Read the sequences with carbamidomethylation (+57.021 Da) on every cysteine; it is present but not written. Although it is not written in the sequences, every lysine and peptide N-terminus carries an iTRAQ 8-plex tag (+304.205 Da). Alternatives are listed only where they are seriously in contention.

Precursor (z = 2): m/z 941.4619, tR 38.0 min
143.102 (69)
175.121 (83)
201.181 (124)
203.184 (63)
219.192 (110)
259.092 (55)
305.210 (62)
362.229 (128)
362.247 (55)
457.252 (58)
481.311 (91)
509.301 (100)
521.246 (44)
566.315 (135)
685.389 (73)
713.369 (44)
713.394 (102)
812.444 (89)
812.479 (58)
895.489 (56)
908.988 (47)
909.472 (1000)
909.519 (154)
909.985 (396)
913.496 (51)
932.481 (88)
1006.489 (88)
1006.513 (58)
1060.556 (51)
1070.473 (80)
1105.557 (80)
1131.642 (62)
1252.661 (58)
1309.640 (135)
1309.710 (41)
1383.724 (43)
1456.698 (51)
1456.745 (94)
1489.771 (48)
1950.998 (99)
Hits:
1. GFGFVTFATEQAM[Oxidation]R [0.99]
Modified residues: oxidation on M13; Bond coverage: 11 of 13; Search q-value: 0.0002; Measured neutral mass: 1880.909 Da; Order not shown by the fragments: T9-E10, A12-M13
Ion assignments:
143.102 (69) "?"
175.121 (83) "y1"
201.181 (124) "?"
203.184 (63) "?"
219.192 (110) "?"
259.092 (55) "?"
305.210 (62) "tag ion"
362.229 (128) "b1"
362.247 (55) "?"
457.252 (58) "y4-CH4SO"
481.311 (91) "a2"
509.301 (100) "b2"
521.246 (44) "y4"
566.315 (135) "b3"
685.389 (73) "a4"
713.369 (44) "?"
713.394 (102) "b4"
812.444 (89) "b5"
812.479 (58) "?"
895.489 (56) "b6-H2O"
908.988 (47) "?"
909.472 (1000) "parent-CH4SO++"
909.519 (154) "?"
909.985 (396) "parent-CH4SO++ isotope"
913.496 (51) "b6"
932.481 (88) "parent-H2O++"
1006.489 (88) "y9-CH4SO"
1006.513 (58) "?"
1060.556 (51) "b7"
1070.473 (80) "y9"
1105.557 (80) "y10-CH4SO"
1131.642 (62) "b8"
1252.661 (58) "?"
1309.640 (135) "y12-CH4SO"
1309.710 (41) "?"
1383.724 (43) "?"
1456.698 (51) "y13-CH4SO"
1456.745 (94) "?"
1489.771 (48) "b11"
1950.998 (99) "?"

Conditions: The sample derives from Arachis hypogaea. Recorded for this sample: run type: fraction series; material: shell; extract: high-pH reversed-phase peptide fraction; itraq channels: mixed treatment conditions. Cleavage enzyme: trypsin. Tandem mass spectra were obtained on TripleTOF 5600.